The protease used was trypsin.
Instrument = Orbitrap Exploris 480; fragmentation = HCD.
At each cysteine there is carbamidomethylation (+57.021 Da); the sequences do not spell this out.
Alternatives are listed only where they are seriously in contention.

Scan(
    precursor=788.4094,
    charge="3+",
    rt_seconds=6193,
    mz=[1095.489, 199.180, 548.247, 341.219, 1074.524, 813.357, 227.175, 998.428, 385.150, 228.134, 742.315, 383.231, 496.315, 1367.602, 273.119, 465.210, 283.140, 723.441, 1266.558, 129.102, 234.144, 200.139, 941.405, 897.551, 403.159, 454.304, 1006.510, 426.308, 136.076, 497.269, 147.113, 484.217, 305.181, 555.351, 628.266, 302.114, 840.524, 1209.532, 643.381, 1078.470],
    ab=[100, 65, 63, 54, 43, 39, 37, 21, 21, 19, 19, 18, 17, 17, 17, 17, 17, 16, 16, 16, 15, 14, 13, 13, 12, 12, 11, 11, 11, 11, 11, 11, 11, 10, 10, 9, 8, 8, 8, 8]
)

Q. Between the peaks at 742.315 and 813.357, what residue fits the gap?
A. Gap: 71.042 | Match: alanine (A) | Residue mass: 71.037

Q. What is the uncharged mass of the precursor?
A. M = (m/z − 1.00728) × 3 = 2362.206 Da.

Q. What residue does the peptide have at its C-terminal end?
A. Lysine, i.e. K.

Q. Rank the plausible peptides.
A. IINITSVVGVTGNPGQANYCASK, 0.99

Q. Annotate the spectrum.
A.
1095.489 y10
199.180 a2
548.247 y10²⁺
341.219 b3
813.357 y7
227.175 b2
998.428 y9
228.134 int. IN
742.315 y6
1367.602 y13
273.119 int. TGN
465.210 y4
283.140 int. PGQ
723.441 b7-H2O
1266.558 y12
129.102 y1-H2O
234.144 y2
200.139 int. IN-CO
941.405 y8
897.551 b9
454.304 b4
426.308 a4
136.076 imm Y
147.113 y1
305.181 y3
555.351 b5
628.266 y5
840.524 b8
1209.532 y11
1078.470 y10-NH3

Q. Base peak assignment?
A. Identity of m/z 1095.489: y10 - the last 10 residues (PGQANYCASK), charge 1+.

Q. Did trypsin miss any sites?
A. No site was missed.

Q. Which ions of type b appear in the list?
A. b2, b3, b4, b5, b8 and b9.

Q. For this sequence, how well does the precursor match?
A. By calculation the m/z is 788.4056, which means an error of +4.8 ppm.